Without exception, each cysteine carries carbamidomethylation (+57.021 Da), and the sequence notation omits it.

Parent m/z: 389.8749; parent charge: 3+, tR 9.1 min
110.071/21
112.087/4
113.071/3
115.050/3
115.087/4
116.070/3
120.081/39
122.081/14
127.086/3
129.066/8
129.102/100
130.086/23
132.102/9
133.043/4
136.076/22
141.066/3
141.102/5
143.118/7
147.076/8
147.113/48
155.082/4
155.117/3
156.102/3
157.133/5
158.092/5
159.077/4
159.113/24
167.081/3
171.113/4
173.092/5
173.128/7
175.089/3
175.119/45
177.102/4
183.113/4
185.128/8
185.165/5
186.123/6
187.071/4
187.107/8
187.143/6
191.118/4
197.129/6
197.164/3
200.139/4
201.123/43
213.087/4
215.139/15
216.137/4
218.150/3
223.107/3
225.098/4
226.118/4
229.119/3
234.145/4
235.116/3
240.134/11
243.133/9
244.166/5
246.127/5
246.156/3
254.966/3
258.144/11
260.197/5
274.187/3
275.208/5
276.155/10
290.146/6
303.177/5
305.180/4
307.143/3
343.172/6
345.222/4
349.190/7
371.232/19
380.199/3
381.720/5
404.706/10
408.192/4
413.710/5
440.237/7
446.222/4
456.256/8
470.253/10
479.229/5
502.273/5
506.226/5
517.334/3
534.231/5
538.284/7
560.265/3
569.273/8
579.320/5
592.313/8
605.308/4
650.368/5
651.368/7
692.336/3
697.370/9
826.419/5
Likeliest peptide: DIIEKEHQR
Estimated confidence: 99%
Elemental formula: C49H82N16O17
Mass error: -1.3 ppm
Share of listed intensity explained: 21%
Bond coverage: 7 of 8
Cleavage: one end was not made by the enzyme
Explained peaks: 110.071 immonium H; 112.087 immonium R-NH3; 158.092 y1-NH3; 175.119 y1; 201.123 a2; 229.119 b2; 303.177 y2; 349.190 y5^2; 404.706 y6-H2O^2; 413.710 y6^2; 440.237 y3; 470.253 y7^2; 569.273 y4; 697.370 y5; 826.419 y6

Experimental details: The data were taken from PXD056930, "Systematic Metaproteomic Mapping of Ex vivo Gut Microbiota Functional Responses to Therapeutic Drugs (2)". Ex vivo fecal microbiota cultured with drugs; proteins trypsin-digested; label-free nanoLC-MS/MS on C18 tip column, 1 h gradient, Orbitrap Exploris 480, DDA top-15 HCD. Recorded for this sample: organism: human gut metagenome; material: feces (ex vivo cultured gut microbiota). Digested with trypsin. Spectra were recorded on Orbitrap Exploris 480 using HCD fragmentation.